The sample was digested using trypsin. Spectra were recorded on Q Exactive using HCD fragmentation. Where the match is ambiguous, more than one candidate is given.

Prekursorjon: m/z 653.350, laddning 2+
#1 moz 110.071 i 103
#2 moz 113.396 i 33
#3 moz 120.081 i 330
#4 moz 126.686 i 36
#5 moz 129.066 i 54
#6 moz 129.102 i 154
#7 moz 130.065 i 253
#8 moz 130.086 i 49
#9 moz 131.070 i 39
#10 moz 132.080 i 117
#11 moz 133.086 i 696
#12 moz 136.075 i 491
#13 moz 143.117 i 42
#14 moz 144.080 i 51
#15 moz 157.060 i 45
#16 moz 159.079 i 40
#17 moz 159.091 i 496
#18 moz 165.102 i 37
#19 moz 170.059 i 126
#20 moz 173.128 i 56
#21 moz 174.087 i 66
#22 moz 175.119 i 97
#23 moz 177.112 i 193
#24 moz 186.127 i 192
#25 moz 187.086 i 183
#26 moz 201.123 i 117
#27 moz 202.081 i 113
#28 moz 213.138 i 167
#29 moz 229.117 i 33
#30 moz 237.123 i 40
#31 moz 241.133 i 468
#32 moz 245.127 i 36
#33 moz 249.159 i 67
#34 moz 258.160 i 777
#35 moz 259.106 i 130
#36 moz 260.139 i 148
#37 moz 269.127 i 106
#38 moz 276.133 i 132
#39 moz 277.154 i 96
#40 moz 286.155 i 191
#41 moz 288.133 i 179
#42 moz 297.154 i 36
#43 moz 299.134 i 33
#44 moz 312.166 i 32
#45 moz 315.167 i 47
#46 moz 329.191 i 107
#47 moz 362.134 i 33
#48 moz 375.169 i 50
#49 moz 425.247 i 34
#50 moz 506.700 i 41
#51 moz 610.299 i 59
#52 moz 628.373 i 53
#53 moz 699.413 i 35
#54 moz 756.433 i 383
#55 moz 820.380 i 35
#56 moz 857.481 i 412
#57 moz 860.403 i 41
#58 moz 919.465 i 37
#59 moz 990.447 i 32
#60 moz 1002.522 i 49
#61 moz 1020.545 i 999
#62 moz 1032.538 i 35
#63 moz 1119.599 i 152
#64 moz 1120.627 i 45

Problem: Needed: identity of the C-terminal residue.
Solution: That is arginine (R).

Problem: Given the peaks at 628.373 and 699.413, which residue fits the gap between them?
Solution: Peak-to-peak difference 71.040; matches alanine (A), residue mass 71.037.

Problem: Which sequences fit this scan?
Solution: WVYTGASVLGPR
ID confidence: 0.99
Other contenders: none

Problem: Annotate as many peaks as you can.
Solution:
129.066,GA internal
136.075,Y immonium
159.091,W immonium
175.119,y1
258.160,a2
286.155,b2
312.166,y3-NH3
315.167,GASV internal
329.191,y3
425.247,y4-NH3
628.373,y6
699.413,y7
756.433,y8
857.481,y9
1002.522,y10-H2O
1020.545,y10
1119.599,y11

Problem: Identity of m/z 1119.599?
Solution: The annotation at m/z 1119.599 is y11, which stands for the last 11 residues (VYTGASVLGPR), charge 1+.